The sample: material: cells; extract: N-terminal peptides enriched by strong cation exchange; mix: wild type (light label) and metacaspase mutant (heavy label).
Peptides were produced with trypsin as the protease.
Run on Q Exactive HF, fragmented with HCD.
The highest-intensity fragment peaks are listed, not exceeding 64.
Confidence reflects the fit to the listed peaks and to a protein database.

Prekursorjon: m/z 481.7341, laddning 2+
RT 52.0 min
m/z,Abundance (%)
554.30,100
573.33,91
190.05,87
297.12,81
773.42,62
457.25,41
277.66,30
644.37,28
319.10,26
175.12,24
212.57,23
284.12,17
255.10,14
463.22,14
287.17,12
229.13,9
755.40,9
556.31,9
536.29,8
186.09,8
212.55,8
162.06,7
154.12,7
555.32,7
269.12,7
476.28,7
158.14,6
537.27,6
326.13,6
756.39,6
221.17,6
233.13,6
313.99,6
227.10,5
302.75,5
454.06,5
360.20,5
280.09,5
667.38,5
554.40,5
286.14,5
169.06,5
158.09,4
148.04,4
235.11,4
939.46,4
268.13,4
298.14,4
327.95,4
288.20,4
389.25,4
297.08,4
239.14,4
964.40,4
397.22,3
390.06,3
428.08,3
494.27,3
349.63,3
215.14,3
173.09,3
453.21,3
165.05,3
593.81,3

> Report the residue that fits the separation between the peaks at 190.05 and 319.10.
The gap equals 129.05 and corresponds to glutamate (E), which has a residue mass of 129.04.

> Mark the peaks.
ion	m/z
y1	175.12
y2	288.20
y3	389.25
y4	476.28
y5	573.33
y5²⁺	287.17
y6	644.37
y7	773.42
b1	190.05
b2	319.10
y1-NH3	158.09
y5-NH3	556.31
y7-H2O	755.40
y7-NH3	756.39
b2-CH4SO	255.10
a1	162.06
internal-TL	215.14
internal-EAP	298.14

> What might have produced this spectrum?
[Acetyl]-M[Oxidation]EAPSTLR (confident)